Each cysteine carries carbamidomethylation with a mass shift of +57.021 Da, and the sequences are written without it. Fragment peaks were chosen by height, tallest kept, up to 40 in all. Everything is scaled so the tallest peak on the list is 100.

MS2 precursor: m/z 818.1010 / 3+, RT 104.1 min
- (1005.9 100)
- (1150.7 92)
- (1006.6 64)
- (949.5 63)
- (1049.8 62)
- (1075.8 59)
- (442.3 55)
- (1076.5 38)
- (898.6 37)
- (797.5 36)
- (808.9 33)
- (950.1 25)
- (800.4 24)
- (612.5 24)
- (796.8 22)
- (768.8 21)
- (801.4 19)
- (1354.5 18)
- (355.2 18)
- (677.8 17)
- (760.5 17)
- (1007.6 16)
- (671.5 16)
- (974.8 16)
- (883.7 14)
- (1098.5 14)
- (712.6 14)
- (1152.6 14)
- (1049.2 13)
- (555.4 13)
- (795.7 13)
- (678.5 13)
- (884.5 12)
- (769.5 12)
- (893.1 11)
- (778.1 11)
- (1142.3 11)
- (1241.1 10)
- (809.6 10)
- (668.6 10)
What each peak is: 1005.9: b20++, 1150.7: b23++, 949.5: b19++, 1049.8: y20++ or b21++, 442.3: y4, 898.6: y8, 797.5: y7, 612.5: b13-H2O++, 355.2: y3 or b4, 677.8: b14++, 1098.5: y10, 712.6: b15-H2O++, 555.4: y5, 893.1: b18++, 778.1: b16++, 668.6: y6
Proposed peptides:
  LGPSQSTPTGESVISITELISAMK[Label:13C(6)] (0.90)
PTMs: a heavy SILAC label on K24; Elemental formula: C99[13C]6H180N26O38S; Calculated mass: 2451.2874 Da; Matched intensity: 53%; From protein: Mitochondrial proton/calcium exchanger protein (Letm1, Q9Z2I0); Organism: Mus musculus; Measured neutral mass: 2451.281 Da; Order taken from the database: L1-I14, S15-I16, S21-M23

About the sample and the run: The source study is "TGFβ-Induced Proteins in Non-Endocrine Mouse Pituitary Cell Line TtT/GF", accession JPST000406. This one is from Mus musculus. Recorded for this sample: strain: TtT/GF; material: cultured cells; silac mix: vehicle (light) and TGFβ (heavy); fraction: fraction 4. The protein sample was treated with trypsin for digestion. Instrument of acquisition: LTQ Orbitrap. MS2 resolution: low (0.5 m/z tolerance).